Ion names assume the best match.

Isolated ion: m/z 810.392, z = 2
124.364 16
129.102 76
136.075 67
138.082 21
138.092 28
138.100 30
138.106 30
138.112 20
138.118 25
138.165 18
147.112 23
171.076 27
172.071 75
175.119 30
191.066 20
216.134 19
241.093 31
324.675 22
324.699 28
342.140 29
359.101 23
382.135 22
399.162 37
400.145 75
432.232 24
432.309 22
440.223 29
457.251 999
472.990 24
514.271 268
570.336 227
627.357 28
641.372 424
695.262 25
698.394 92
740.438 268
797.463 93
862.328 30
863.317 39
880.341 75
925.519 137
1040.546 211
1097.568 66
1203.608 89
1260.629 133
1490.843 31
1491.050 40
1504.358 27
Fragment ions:
ion	m/z
y1 +R	175.119
y5	457.251
y6 +L	570.336
y7 +A	641.372
y8 +V	740.438
y10 +NA	925.519
y11 +D	1040.546
y12 +Y	1203.608
y13 +G	1260.629
b2 +(cam)-GG	172.071
b7	695.262
b9 +NA	880.341
y5-NH3	440.223
b3-H2O	241.093
b4-H2O	342.140
b5-H2O	399.162
b9-H2O	862.328
b9-NH3	863.317
imm(Y)	136.075
Sequences that fit: {"(cam)-GGSTGYDNAVALPAGGR": "65%", "none of these": "35%"}
Precursor neutral mass: 1618.769 Da

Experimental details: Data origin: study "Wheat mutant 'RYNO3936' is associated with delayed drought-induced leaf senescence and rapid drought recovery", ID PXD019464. The biological source of the sample is Triticum aestivum. Conditions of this sample: material: leaf. The protease here was trypsin. The mass spectrometer used for acquisition was Orbitrap Fusion.